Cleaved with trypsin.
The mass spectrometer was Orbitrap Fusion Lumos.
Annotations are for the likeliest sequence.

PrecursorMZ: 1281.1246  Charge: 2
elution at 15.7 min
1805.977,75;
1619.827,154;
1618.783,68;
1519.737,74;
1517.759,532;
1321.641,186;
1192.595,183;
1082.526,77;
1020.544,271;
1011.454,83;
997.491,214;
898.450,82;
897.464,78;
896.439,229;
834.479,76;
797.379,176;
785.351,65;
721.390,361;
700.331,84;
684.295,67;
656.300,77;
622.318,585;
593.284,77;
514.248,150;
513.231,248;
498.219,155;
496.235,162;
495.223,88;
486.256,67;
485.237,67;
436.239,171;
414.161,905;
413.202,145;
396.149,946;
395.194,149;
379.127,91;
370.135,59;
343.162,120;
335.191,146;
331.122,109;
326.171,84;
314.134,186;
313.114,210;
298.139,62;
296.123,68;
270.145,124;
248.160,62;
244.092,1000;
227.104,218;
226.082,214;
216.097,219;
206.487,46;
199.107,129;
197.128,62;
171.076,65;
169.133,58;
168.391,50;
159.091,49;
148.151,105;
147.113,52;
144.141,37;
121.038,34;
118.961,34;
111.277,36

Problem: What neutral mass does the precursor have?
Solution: The calculation (m/z − 1.00728) × 2 returns 2560.235 Da.

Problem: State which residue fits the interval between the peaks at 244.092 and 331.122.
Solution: Observed 87.030, residue mass 87.032, matched to serine (S).

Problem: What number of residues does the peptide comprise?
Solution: 23 residues in total.

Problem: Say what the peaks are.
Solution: 147.113 [y1], 248.160 [y2], 335.191 [y3], 436.239 [y4], 622.318 [y5], 721.390 [y6], 1020.544 [y8], 1192.595 [y10], 1321.641 [y11], 1517.759 [y13], 244.092 [b2], 331.122 [b3], 226.082 [b2-H2O], 313.114 [b3-H2O], 414.161 [b4-H2O], 513.231 [b5-H2O], 216.097 [a2], 169.133 [int(VP-CO)], 197.128 [int(VP)], 199.107 [int(TP)], 227.104 [int(PE)], 296.123 [int(PES-H2O)], 314.134 [int(PES)], 326.171 [int(VPE)], 413.202 [int(VPES)], 498.219 [int(PVEGD)], 514.248 [int(PESVT)], 684.295 [int(PVEGDW)], 159.091 [imm(W)]

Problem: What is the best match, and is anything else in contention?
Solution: NESTVPESVTPVEGDWLVWTSTK
Probability: 99%

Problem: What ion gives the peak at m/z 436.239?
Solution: Peak m/z 436.239 -> y4: the last 4 residues (TSTK), charge 1+.